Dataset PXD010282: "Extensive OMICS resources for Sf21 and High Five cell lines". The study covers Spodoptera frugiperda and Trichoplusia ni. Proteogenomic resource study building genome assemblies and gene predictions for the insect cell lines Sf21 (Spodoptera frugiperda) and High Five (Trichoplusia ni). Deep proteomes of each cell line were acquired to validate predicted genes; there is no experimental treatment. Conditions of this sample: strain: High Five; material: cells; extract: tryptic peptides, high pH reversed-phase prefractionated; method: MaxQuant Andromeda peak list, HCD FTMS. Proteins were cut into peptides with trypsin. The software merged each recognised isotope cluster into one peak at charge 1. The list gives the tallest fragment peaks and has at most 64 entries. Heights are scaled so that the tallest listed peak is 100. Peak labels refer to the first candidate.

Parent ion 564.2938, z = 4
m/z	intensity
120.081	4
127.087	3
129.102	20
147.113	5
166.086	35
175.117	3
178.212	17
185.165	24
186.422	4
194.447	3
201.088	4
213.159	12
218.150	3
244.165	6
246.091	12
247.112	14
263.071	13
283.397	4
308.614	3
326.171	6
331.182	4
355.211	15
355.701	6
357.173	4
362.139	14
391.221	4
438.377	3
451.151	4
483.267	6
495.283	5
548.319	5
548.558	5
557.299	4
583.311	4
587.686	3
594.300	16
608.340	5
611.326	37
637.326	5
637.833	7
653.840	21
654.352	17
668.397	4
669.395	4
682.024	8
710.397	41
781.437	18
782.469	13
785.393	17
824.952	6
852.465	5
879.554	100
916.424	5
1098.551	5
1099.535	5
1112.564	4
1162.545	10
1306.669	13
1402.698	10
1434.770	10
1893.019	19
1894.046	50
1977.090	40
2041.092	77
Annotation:
immonium F 120.081
y1-H2O 129.102
y1 147.113
y2 218.150
b2 247.112
internal-PLD 326.171
y3 355.211
y6(2+) 355.701
b3 362.139
y7(2+) 391.221
y4 483.267
y5-NH3 594.300
y5 611.326
b11(2+) 637.326
b11(2+) isotope 637.833
y12(2+) 653.840
y6 710.397
y7 781.437
y15(2+) 824.952
y8 852.465
y12 1306.669
b12 1402.698
y13 1434.770
y17 1893.019
Ranking:
1) VM(ox)DPFTIKPLDEAAVQQHAK - 99%
PTMs: oxidation on M2
Calculated monoisotopic mass: 2253.1464 Da
Mass error: -0.1 ppm
Intensity explained: 36%
Source protein: transketolase (LOC113499721, A0A7E5W6G7)
Organism: Trichoplusia ni
Neutral mass: 2253.146 Da